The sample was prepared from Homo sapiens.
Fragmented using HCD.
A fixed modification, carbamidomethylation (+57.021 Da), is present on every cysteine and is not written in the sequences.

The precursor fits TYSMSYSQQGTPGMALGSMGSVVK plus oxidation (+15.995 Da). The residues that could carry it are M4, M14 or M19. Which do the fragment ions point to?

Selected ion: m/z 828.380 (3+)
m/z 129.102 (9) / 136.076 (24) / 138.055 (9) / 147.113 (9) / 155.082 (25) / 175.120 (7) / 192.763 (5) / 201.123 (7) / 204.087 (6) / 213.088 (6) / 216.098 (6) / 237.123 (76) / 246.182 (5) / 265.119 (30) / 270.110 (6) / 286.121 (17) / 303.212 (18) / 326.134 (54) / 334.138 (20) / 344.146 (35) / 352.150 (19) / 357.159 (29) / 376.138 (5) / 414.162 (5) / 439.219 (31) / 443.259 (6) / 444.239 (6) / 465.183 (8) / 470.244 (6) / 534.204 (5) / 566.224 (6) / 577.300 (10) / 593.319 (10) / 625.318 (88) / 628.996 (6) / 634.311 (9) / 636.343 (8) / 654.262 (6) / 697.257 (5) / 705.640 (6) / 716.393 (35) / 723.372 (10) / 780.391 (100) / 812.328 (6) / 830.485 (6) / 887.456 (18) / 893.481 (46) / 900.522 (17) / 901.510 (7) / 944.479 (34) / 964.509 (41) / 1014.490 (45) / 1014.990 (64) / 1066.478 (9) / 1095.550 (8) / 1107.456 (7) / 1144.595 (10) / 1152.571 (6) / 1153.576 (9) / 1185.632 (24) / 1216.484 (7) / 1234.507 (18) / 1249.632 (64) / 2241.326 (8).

The ion evidence from y8 at 780.391, y9 at 893.481 and y10 at 964.509 matches a modified M19 and not a modification on M14. A fit to y13++ at 625.318, y8 at 780.391 and y13 at 1249.632 is obtained with M19 and not with M4. M19 is the site: TYSMSYSQQGTPGMALGSM[+15.9949]GSVVK.

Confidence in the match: 0.99
Matched peaks: y1 147.113, y2 246.182, y6 636.343, y7 723.372, y8 780.391, y9 893.481, y10 964.509, y11 1095.550, y12 1152.571, y13 1249.632, y13++ 625.318, b2 265.119, b3 352.150, b11 1234.507, y1-H2O 129.102, y8-CH4SO 716.393, y10-CH4SO 900.522, y13-CH4SO 1185.632, y13-CH4SO++ 593.319, b3-H2O 334.138, b4-H2O 465.183, b11-H2O 1216.484, a2 237.123, int PG 155.082, int SQ 216.098, int PGM 286.121, int PGMA 357.159, int PGMAL 470.244, immonium Y 136.076